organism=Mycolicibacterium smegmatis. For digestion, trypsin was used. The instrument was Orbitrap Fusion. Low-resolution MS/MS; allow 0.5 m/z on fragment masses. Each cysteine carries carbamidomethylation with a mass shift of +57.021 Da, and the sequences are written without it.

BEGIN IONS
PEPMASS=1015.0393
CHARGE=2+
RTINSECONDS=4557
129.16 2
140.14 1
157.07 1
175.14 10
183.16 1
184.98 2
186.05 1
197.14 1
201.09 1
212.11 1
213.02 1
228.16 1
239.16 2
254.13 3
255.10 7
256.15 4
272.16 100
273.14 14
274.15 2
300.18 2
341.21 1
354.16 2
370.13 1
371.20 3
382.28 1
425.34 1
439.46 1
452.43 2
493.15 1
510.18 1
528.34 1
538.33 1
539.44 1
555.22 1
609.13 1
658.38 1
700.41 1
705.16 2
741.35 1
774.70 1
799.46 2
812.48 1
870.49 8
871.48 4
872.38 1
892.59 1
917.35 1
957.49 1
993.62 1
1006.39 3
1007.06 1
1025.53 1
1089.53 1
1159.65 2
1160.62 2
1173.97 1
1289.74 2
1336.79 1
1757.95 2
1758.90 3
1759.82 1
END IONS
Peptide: VRDIALSDFVTAPVGTDPR, probable, 90%
Modifications: none; Theoretical neutral mass: 2028.0640 Da; Precursor error: +0.0 ppm; Intensity explained: 66%; Cleavages seen: 6 of 18; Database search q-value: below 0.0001; Protein: GMP reductase (guaB1, A0QYE8); Location: 149-167
Peaks accounted for: y1 (175.14), y2 (272.16), y8 (812.48), b2 (256.15), b3 (371.20), b8 (870.49), b17 (1757.95), y2-H2O (254.13), y2-NH3 (255.10), b2-NH3 (239.16), b3-NH3 (354.16), b8 iso1 (871.48), b17 iso1 (1758.90)